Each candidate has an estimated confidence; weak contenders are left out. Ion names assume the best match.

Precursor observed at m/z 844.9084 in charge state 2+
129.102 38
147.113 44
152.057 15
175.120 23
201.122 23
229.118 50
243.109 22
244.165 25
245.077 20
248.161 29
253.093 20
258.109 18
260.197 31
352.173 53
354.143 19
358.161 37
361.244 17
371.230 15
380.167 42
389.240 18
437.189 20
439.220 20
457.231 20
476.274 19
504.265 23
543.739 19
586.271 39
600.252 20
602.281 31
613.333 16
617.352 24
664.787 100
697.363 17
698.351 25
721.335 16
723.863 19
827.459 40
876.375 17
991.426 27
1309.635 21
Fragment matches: 129.10 y1-H2O; 147.11 y1; 243.11 b4; 248.16 y2; 352.17 a5; 354.14 internal THD; 361.24 y3; 380.17 b5; 437.19 b6; 476.27 y4; 600.25 b7; 613.33 y5; 664.79 b13(2+); 697.36 y6-NH3; 721.34 b14(2+); 723.86 y12(2+); 876.38 b9; 1309.64 y11
Top hit: GGGAHGYFEVTHDITK - 0.99
Modifications: none | Monoisotopic mass: 1687.7954 Da | Precursor error: +4.0 ppm | Intensity explained: 49% | Bonds covered: 10 of 15 | Organism: Caenorhabditis elegans | Precursor neutral mass: 1687.802 Da | Order not fixed by the main ion series: G1-A4, F8-E9, V10-T11

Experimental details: Organisms in this study: Caenorhabditis elegans and Homo sapiens. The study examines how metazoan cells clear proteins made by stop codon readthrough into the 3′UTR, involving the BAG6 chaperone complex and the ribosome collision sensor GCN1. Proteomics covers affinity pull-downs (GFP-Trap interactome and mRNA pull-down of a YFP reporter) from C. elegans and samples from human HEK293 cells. Protease: trypsin. Instrument: Q Exactive HF (fragmentation by HCD).